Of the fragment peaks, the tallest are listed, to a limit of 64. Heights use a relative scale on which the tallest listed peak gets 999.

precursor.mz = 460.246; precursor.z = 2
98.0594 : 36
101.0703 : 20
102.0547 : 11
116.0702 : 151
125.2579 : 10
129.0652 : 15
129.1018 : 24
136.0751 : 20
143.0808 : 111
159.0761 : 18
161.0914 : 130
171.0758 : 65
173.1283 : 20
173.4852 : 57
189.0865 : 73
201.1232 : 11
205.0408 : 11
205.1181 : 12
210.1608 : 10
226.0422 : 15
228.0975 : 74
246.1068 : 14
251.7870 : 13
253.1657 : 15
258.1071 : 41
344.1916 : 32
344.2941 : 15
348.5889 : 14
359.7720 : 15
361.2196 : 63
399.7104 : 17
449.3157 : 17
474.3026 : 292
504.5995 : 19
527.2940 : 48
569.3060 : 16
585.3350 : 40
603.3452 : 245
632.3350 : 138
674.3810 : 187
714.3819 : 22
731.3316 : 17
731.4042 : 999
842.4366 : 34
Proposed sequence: STGAEIRSV - very high
PTMs: none
Intensity explained: 73%
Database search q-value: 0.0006
Source protein: 26S proteasome regulatory subunit 7 (PSMC2, P35998)
Protein's organism: Homo sapiens
Order not shown by the fragments: S1-T2, S8-V9
Labelled peaks: 101.07 internal GA-CO, 102.05 immonium E, 129.07 internal GA, 159.08 internal TG, 161.09 a(2), 171.08 b(2)-H2O, 189.09 b(2), 205.12 y(2), 228.10 b(3)-H2O, 246.11 b(3), 258.11 internal GAE, 344.19 y(3)-NH3, 361.22 y(3), 474.30 y(4), 585.34 y(5)-H2O, 603.35 y(5), 674.38 y(6), 714.38 y(7)-NH3, 731.40 y(7)

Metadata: Sample organism: Homo sapiens. Experimental condition: run type: fraction series; strain: SK-N-MC expressing HLA-A*02:01; material: cells; health: Ewing sarcoma; treatment: untreated; extract: HLA class I peptides (bb7.2 immunoprecipitation); fraction: 10. The peptides under study were measured in the absence of a protease digestion step. Instrument for these spectra: Orbitrap Fusion.